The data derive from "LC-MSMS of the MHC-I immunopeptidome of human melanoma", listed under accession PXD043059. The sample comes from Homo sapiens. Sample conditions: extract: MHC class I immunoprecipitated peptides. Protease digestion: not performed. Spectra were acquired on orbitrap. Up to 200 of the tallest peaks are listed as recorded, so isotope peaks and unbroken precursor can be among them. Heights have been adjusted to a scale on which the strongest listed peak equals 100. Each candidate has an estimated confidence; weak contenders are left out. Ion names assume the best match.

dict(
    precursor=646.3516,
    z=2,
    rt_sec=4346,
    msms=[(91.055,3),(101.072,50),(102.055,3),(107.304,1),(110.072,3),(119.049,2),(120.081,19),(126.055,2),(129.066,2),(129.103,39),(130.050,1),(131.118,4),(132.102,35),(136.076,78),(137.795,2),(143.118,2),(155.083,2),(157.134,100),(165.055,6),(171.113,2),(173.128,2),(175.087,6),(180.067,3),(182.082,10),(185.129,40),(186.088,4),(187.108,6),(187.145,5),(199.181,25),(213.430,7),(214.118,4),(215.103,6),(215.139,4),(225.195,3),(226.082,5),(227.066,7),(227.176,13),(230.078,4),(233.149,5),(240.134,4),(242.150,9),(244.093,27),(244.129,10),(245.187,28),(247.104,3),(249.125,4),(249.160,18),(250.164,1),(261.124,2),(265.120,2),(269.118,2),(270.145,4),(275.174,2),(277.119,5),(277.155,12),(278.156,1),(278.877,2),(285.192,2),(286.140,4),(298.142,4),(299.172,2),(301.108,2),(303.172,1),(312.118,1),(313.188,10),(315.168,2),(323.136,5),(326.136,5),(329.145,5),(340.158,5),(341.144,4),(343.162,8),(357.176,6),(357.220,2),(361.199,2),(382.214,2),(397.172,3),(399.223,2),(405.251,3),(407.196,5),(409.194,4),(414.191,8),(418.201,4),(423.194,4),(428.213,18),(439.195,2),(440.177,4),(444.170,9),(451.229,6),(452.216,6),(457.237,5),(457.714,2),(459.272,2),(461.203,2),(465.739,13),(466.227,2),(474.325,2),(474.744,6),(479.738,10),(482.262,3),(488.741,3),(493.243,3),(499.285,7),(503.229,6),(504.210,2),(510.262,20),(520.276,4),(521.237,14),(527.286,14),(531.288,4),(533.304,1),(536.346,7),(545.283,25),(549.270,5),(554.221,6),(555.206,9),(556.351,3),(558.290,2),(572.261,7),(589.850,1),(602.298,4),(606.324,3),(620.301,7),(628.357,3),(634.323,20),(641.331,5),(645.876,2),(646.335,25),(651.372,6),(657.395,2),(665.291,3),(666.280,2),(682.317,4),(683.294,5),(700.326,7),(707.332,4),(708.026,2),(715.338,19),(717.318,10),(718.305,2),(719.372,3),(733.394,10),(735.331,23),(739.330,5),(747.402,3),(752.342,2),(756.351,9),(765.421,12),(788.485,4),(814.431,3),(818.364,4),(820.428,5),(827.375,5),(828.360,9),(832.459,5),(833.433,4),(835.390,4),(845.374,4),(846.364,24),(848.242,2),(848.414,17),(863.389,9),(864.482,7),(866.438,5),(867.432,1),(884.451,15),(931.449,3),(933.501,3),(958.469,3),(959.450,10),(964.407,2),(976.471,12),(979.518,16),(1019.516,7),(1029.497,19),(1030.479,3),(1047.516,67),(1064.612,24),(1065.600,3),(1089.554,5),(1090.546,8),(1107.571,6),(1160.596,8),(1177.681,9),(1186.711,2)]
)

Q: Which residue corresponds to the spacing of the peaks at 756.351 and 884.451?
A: The gap amounts to 128.100; the matching residue is lysine (K) at residue mass 128.095.

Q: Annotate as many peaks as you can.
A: 101.072 (immonium Q), 132.102 (y1), 136.076 (immonium Y), 157.134 (a2), 185.129 (b2), 187.108 (internal DV-CO), 214.118 (internal VN), 215.103 (internal DV), 227.176 (y2-H2O), 230.078 (internal ND), 242.150 (internal LQ), 244.093 (internal QD), 244.129 (internal DK), 245.187 (y2), 249.160 (internal YL-CO), 250.164 (internal YL-CO isotope), 277.155 (internal YL), 278.156 (internal YL isotope), 285.192 (a3), 313.188 (b3), 329.145 (internal DVN), 343.162 (internal QDV), 357.176 (internal LQD), 405.251 (internal KYL), 407.196 (internal DKY), 428.213 (b4), 510.262 (b5-NH3), 520.276 (internal DKYL), 521.237 (internal NDKY), 527.286 (b5), 536.346 (y4), 545.283 (y9-H2O^2+), 641.331 (b6), 651.372 (y5), 739.330 (b7-NH3), 747.402 (y6-H2O), 756.351 (b7), 765.421 (y6), 864.482 (y7), 866.438 (b8-H2O), 884.451 (b8), 979.518 (y8), 1019.516 (a9), 1029.497 (b9-H2O), 1030.479 (b9-NH3), 1047.516 (b9), 1089.554 (y9-H2O), 1090.546 (y9-NH3), 1107.571 (y9), 1160.596 (b10)

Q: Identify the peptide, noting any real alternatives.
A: ALQDVNDKYLL (almost certain)

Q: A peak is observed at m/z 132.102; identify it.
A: Ion y1 is the peak at m/z 132.102: the last residue (L), charge 1+.

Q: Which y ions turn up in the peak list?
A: y1, y2, y4, y5, y6, y7, y8 and y9.

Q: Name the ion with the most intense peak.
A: m/z 157.134 = a2; the first 2 residues (AL), charge 1+, minus CO.